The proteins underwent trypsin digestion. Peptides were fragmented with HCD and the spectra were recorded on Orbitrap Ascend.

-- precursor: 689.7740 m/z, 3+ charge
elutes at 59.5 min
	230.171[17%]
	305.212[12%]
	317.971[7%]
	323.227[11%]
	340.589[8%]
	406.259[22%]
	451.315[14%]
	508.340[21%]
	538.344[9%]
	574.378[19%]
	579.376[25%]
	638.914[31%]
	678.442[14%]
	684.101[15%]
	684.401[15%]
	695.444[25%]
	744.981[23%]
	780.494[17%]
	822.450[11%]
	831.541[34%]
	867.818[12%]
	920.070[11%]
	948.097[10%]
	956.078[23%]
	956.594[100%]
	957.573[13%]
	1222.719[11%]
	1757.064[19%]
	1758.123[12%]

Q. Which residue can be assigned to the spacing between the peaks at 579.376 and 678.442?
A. The spacing of 99.066 matches valine (V), whose residue mass is 99.068.

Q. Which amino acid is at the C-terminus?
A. Lysine, written K.

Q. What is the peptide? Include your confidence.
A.
1. [+304.2071]-TPIK[+304.2071]VELVAGK[+304.2071] (confident)

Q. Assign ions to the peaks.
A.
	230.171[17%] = unknown
	305.212[12%] = intact tag
	317.971[7%] = unknown
	323.227[11%] = unknown
	340.589[8%] = unknown
	406.259[22%] = b1
	451.315[14%] = y1
	508.340[21%] = y2
	538.344[9%] = unknown
	574.378[19%] = b5 2+
	579.376[25%] = y3
	638.914[31%] = b6 2+
	678.442[14%] = y4
	684.101[15%] = p-NH3 3+
	684.401[15%] = unknown
	695.444[25%] = b7 2+
	744.981[23%] = b8 2+
	780.494[17%] = b9 2+
	822.450[11%] = unknown
	831.541[34%] = y10 2+
	867.818[12%] = unknown
	920.070[11%] = unknown
	948.097[10%] = unknown
	956.078[23%] = unknown
	956.594[100%] = unknown
	957.573[13%] = unknown
	1222.719[11%] = unknown
	1757.064[19%] = unknown
	1758.123[12%] = unknown

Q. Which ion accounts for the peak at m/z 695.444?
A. m/z 695.444 is labelled b7 2+, which refers to the first 7 residues (TPIKVEL), charge 2+.

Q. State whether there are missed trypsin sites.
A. The chain stayed uncut after K4, which makes 1.

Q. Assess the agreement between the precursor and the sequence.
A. -13.7 ppm, based on a calculated m/z of 689.7834.

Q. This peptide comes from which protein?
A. CDGSH iron-sulfur domain-containing protein 3, mitochondrial (CISD3, P0C7P0, Homo sapiens), residues 45 to 55; the same sequence is also encoded elsewhere (other genes: 2).